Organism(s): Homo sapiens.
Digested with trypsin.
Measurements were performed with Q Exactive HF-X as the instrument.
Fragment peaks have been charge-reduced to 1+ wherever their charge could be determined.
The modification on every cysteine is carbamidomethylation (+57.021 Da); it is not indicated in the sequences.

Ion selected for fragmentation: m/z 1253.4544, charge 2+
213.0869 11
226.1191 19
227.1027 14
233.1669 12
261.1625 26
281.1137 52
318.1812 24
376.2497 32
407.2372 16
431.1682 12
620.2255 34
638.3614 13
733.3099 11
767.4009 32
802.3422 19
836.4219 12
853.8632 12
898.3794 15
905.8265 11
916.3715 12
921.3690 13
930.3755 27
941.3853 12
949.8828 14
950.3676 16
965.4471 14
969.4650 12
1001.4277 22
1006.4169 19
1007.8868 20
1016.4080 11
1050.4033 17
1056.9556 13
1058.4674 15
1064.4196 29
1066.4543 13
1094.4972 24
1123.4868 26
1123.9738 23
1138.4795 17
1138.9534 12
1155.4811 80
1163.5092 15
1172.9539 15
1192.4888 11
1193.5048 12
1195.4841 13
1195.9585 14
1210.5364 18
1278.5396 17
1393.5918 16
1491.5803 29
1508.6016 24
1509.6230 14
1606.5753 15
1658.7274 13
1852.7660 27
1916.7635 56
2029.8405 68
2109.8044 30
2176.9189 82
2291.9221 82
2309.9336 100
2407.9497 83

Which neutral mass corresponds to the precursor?
2504.894 Da, found by subtracting 1.00728 from the m/z and multiplying the difference by 2.

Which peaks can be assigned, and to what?
281.1137 (y2 +FD) | 802.3422 (y7) | 1195.9585 (y19++) | 638.3614 (b5) | 767.4009 (b6 +E) | 1192.4888 (b9 +S[Phospho]EE) | 836.4219 (b7-H3PO4) | 1094.4972 (b9-H3PO4) | 1491.5803 (b12-H3PO4) | 1606.5753 (b13-H3PO4) | 905.8265 (b15-H3PO4++) | 1007.8868 (b17-H3PO4++) | 1064.4196 (b18-H3PO4++)

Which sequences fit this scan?
1. DEK[Label:2H(4)]K[Label:2H(4)]EES[Phospho]EES[Phospho]DDDM[Oxidation]GFGLFD (99%)

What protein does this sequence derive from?
Large ribosomal subunit protein P2 (RPLP2, P05387), residues 96 to 115.